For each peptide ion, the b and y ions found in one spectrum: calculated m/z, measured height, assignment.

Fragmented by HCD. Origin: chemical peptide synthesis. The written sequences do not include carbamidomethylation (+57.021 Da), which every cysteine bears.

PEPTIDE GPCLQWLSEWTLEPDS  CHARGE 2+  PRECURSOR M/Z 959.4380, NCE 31
221.08; 205 (y2)
315.11; 296 (b3)
318.13; 999 (y3)
428.20; 72 (b4)
447.17; 70 (y4)
556.25; 88 (b5)
742.33; 131 (b6)
855.42; 86 (b7)
1071.49; 72 (b9)

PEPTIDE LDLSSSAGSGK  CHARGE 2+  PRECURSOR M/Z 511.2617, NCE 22
147.11; 22 (y1)
204.13; 34 (y2)
229.12; 925 (b2)
291.17; 36 (y3)
342.20; 364 (b3)
348.19; 93 (y4)
397.21; 377 (y9 2+)
419.22; 83 (y5)
429.23; 175 (b4)
454.72; 48 (y10 2+)
506.26; 230 (y6)
516.27; 34 (b5)
593.29; 605 (y7)
603.30; 21 (b6)
674.34; 18 (b7)
680.32; 999 (y8)
731.36; 21 (b8)
793.41; 916 (y9)
908.43; 342 (y10)

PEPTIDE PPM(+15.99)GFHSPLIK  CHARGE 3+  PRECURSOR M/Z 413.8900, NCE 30
147.11; 759 (y1)
187.14; 50 (y3 2+)
195.11; 33 (b2)
235.67; 174 (y4 2+)
260.20; 362 (y2)
279.19; 66 (y5 2+)
342.15; 601 (b3)
342.15; 601 (b6 2+)
347.72; 122 (y6 2+)
373.28; 96 (y3)
385.67; 505 (b7 2+)
399.17; 62 (b4)
421.25; 21 (y7 2+)
434.19; 269 (b8 2+)
470.33; 642 (y4)
490.74; 757 (b9 2+)
523.28; 157 (y9 2+)
546.24; 229 (b5)
547.28; 92 (b10 2+)
557.37; 424 (y5)
571.80; 999 (y10 2+)
683.30; 106 (b6)
694.42; 80 (y6)
770.33; 135 (b7)
898.51; 99 (y8)
980.47; 47 (b9)

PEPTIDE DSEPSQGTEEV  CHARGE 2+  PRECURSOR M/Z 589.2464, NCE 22
118.09; 544 (y1)
203.07; 160 (b2)
247.13; 861 (y2)
332.11; 325 (b3)
376.17; 146 (y3)
534.24; 358 (y5)
644.25; 307 (b6)
662.30; 235 (y6)
701.27; 173 (b7)
846.38; 999 (y8)
931.36; 206 (b9)
1060.41; 604 (b10)

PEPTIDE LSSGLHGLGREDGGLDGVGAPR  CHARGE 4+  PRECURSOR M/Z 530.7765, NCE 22
136.59; 7 (y2 2+)
172.11; 6 (y3 2+)
175.12; 6 (y1)
200.62; 44 (y4 2+)
201.12; 85 (b2)
250.15; 42 (y5 2+)
272.17; 83 (y2)
278.66; 30 (y6 2+)
298.16; 6 (b6 2+)
336.18; 20 (y7 2+)
343.21; 48 (y3)
400.23; 999 (y4)
408.21; 5 (b12 3+)
458.26; 7 (b5)
483.92; 9 (b15 3+)
499.30; 34 (y5)
509.26; 5 (y16 3+)
522.26; 149 (b16 3+)
541.27; 160 (b17 3+)
554.95; 13 (y17 3+)
556.32; 59 (y6)
574.29; 46 (b18 3+)
593.30; 17 (b19 3+)
595.32; 5 (b6)
611.65; 15 (y19 3+)
611.81; 7 (b12 2+)
640.32; 7 (b13 2+)
640.66; 280 (y20 3+)
668.83; 61 (b14 2+)
669.67; 347 (y21 3+)
671.35; 26 (y7)
678.34; 7 (y14 2+)
725.38; 83 (b15 2+)
763.39; 12 (y16 2+)
782.89; 101 (b16 2+)
811.40; 679 (b17 2+)
860.93; 47 (b18 2+)
889.45; 17 (b19 2+)

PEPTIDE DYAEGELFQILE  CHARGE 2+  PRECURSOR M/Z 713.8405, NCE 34
148.06; 732 (y1)
261.14; 999 (y2)
279.10; 558 (b2)
350.13; 298 (b3)
374.23; 72 (y3)
479.18; 118 (b4)
536.20; 54 (b5)
665.24; 251 (b6)
778.33; 311 (b7)
925.39; 161 (b8)
1053.45; 140 (b9)
1166.54; 75 (b10)

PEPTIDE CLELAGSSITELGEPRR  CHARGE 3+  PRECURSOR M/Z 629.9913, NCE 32
175.12; 74 (y1)
274.12; 171 (b2)
403.16; 223 (b3)
428.27; 83 (y3)
579.32; 61 (y10 2+)
614.34; 24 (y5)
622.83; 74 (y11 2+)
651.34; 513 (y12 2+)
686.86; 641 (y13 2+)
743.40; 531 (y14 2+)
807.93; 999 (y15 2+)
864.47; 87 (y16 2+)

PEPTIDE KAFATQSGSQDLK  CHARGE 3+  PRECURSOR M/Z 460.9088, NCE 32
147.11; 507 (y1)
260.20; 637 (y2)
347.21; 286 (b3)
367.69; 77 (y7 2+)
375.22; 184 (y3)
396.21; 112 (b8 2+)
418.24; 610 (b4)
503.28; 96 (y4)
519.29; 247 (b5)
590.31; 283 (y5)
647.34; 859 (y6)
734.37; 999 (y7)

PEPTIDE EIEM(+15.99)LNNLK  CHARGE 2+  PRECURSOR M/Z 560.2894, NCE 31
147.11; 305 (y1)
243.13; 242 (b2)
260.20; 245 (y2)
374.24; 320 (y3)
374.70; 93 (y6 2+)
439.23; 96 (y7 2+)
488.28; 866 (y4)
495.77; 43 (y8 2+)
519.21; 30 (b4)
601.37; 992 (y5)
748.40; 540 (y6)
877.44; 999 (y7)
990.53; 16 (y8)

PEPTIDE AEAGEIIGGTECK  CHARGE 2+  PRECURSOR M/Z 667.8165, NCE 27
147.11; 35 (y1)
201.09; 451 (b2)
272.12; 152 (b3)
307.14; 105 (y2)
329.15; 86 (b4)
436.19; 35 (y3)
439.23; 10 (y8 2+)
458.19; 248 (b5)
503.75; 4 (y9 2+)
532.26; 3 (y10 2+)
537.23; 45 (y4)
567.78; 69 (y11 2+)
571.27; 262 (b6)
594.26; 175 (y5)
632.30; 12 (y12 2+)
651.28; 999 (y6)
684.36; 86 (b7)
741.38; 16 (b8)
764.36; 866 (y7)
798.40; 8 (b9)
877.44; 450 (y8)
1006.49; 104 (y9)
1028.49; 8 (b11)
1063.51; 298 (y10)
1134.55; 331 (y11)
1188.52; 5 (b12)